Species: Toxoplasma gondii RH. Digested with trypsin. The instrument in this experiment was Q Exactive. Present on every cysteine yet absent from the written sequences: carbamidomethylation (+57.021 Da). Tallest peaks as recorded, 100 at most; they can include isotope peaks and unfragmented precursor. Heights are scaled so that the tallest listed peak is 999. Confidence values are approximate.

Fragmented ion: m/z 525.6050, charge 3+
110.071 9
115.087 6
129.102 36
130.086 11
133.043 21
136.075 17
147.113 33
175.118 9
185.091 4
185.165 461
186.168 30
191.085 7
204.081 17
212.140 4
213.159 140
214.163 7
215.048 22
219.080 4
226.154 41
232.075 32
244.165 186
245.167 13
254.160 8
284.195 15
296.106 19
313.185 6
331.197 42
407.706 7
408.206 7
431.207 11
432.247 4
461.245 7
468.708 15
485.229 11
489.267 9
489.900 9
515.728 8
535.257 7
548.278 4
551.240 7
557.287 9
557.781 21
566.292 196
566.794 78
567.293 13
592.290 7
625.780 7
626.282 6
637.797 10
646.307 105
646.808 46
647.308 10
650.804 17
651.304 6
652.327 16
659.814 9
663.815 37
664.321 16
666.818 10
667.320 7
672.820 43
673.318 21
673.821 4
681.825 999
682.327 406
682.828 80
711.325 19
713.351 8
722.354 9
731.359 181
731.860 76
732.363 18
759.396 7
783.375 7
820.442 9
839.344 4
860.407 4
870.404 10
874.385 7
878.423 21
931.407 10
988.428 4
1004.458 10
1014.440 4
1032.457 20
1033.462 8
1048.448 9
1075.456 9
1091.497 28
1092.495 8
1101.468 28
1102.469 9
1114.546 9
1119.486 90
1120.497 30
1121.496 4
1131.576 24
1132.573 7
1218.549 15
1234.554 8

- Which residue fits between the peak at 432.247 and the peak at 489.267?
  The residue mass of glycine (G) is 57.021, which matches the gap of 57.020.

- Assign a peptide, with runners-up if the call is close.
  LVACPRPEYGTSPK
Reliability: secure, 99%

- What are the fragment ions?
  129.102,y1-H2O
130.086,y1-NH3
133.043,immonium C(cam)
136.075,immonium Y
147.113,y1
185.091,internal SP
185.165,a2
186.168,a2 isotope
204.081,internal AC-CO
213.159,b2
214.163,b2 isotope
226.154,y2-H2O
232.075,internal AC
244.165,y2
245.167,y2 isotope
254.160,internal PR
284.195,b3
313.185,y3-H2O
331.197,y3
431.207,y11+++
432.247,y4
485.229,internal ACPR
489.267,y5
535.257,b9-NH3++
557.287,y10-H2O++
557.781,y10-NH3++
566.292,y10++
566.794,y10++ isotope
567.293,y10++ 2nd isotope
637.797,y11-NH3++
646.307,y11++
646.808,y11++ isotope
647.308,y11++ 2nd isotope
652.327,y6
672.820,y12-H2O++
673.318,y12-H2O++ isotope
673.821,y12-H2O++ 2nd isotope
681.825,y12++
682.327,y12++ isotope
682.828,y12++ 2nd isotope
722.354,y13-H2O++
731.359,y13++
731.860,y13++ isotope
732.363,y13++ 2nd isotope
860.407,y8-H2O
878.423,y8
1114.546,y10-NH3
1131.576,y10
1132.573,y10 isotope